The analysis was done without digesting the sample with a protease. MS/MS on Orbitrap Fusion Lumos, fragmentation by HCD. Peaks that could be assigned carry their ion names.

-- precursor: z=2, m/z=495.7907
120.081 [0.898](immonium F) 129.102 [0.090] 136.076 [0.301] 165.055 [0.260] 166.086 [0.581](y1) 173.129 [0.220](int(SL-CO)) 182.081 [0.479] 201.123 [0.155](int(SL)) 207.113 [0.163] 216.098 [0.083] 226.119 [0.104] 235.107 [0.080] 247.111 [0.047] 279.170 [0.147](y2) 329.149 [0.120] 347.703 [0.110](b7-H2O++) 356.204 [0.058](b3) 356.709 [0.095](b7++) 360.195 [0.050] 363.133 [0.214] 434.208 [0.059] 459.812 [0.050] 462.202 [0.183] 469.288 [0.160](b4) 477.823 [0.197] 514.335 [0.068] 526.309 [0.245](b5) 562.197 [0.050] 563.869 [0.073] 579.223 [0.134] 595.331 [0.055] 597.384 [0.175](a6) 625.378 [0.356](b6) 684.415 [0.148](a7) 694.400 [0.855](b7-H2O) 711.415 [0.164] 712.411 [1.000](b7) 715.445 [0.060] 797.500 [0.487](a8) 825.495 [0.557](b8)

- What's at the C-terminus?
  F (phenylalanine).

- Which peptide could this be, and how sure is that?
  RQALGVSLF
Confidence in the match: 99%